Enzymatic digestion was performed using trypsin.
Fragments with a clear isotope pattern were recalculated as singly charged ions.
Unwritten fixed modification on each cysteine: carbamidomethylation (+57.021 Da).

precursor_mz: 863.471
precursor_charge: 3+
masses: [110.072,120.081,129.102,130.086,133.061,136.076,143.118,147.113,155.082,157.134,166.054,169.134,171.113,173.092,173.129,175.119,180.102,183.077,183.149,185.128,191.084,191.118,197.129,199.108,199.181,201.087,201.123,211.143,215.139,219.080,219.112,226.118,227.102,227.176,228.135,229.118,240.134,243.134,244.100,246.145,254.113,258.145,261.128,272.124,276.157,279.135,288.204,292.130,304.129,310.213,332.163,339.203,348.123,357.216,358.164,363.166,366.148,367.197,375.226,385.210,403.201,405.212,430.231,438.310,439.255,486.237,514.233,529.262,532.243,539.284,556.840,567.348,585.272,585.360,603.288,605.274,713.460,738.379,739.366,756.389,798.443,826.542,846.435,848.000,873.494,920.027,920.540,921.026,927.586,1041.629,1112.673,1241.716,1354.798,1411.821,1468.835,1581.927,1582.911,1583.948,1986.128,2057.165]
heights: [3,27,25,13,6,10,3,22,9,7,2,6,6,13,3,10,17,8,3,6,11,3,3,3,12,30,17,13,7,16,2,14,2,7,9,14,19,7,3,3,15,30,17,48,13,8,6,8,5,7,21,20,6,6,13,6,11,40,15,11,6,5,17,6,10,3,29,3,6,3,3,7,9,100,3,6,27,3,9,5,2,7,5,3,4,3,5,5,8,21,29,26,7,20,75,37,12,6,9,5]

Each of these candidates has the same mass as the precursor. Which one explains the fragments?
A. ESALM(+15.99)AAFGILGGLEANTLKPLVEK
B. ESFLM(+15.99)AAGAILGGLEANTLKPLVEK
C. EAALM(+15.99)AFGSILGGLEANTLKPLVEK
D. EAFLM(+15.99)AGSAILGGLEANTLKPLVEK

The answer is C. Compare the matched b and y ions: 16 for A, 16 for B, 24 for C and 17 for D.

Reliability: 99%
Marked peaks: 147.113 [y1] | 276.157 [y2] | 375.226 [y3] | 585.360 [y5] | 713.460 [y6] | 826.542 [y7] | 927.586 [y8] | 1041.629 [y9] | 1112.673 [y10] | 556.840 [y10^2] | 1241.716 [y11] | 1354.798 [y12] | 1411.821 [y13] | 1468.835 [y14] | 1581.927 [y15] | 848.000 [y16^2] | 920.027 [y18^2] | 1986.128 [y19] | 2057.165 [y20] | 201.087 [b2] | 272.124 [b3] | 385.210 [b4] | 532.243 [b5] | 603.288 [b6] | 129.102 [y1-H2O] | 130.086 [y1-NH3] | 258.145 [y2-H2O] | 357.216 [y3-H2O] | 567.348 [y5-H2O] | 183.077 [b2-H2O] | 254.113 [b3-H2O] | 367.197 [b4-H2O] | 514.233 [b5-H2O] | 539.284 [b6-CH4SO] | 585.272 [b6-H2O] | 173.092 [a2] | 143.118 [internal-LG-CO] | 157.134 [internal-AL-CO] | 171.113 [internal-LG] | 173.129 [internal-SI-CO] | 183.149 [internal-PL-CO] | 185.128 [internal-AL] | 191.084 [internal-M(+15.99)A-CO] | 191.118 [internal-AF-CO] | 197.129 [internal-TL-H2O] | 199.181 [internal-IL-CO] | 201.123 [internal-SI] | 211.143 [internal-PL] | 215.139 [internal-TL] | 219.080 [internal-M(+15.99)A] | 219.112 [internal-AF] | 227.176 [internal-IL] | 228.135 [internal-LGG] | 229.118 [internal-VE] | 243.134 [internal-LE] | 261.128 [internal-LM(+15.99)] | 292.130 [internal-FGS] | 310.213 [internal-PLV] | 332.163 [internal-ALM(+15.99)] | 363.166 [internal-AFGS] | 366.148 [internal-M(+15.99)AF] | 403.201 [internal-AALM(+15.99)] | 405.212 [internal-FGSI] | 438.310 [internal-KPLV] | 439.255 [internal-PLVE] | 120.081 [F immonium]